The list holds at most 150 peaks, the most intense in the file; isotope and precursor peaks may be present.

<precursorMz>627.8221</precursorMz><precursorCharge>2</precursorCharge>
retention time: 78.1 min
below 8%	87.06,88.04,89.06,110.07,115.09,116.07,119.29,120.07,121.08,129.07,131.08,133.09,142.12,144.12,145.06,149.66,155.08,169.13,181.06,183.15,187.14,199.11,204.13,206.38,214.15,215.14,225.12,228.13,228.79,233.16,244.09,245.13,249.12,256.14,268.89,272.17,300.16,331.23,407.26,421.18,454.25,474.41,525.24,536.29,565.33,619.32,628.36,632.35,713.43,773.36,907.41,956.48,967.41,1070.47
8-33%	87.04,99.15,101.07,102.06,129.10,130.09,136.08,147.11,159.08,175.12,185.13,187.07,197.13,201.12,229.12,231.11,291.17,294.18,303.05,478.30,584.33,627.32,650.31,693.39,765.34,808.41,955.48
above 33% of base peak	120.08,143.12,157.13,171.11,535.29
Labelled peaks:
147.11	y(1) +K
294.18	y(2) +F
407.26	y(3) +L
478.30	y(4) +A
565.33	y(5) +S
693.39	y(6) +Q
808.41	y(7) +D
955.48	y(8) +F
171.11	b(2) +AV
300.16	b(3) +E
129.10	y(1)-H2O
130.09	y(1)-NH3
143.12	a(2)
88.04	D immonium
101.07	Q immonium
102.06	E immonium
120.08	F immonium
121.08	F immonium+i
144.12	a(2)+i
956.48	y(8)+i
Best match: AVEFDQSALFK - confident
Error: +0.4 ppm
Explained intensity: 41%
Cleavages seen: 9 of 10
Looks chimeric with: AITGFDDPFSGK (2+), giving b(2) 185.13, y(2) 204.13, y(3) 291.17, y(5) 535.29, y(6) 650.31, y(7) 765.34

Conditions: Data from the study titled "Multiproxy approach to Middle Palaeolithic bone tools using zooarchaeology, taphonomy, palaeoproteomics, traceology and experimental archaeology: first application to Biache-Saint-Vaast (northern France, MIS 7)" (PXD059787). Proteolysis: trypsin. The fragmentation method was HCD.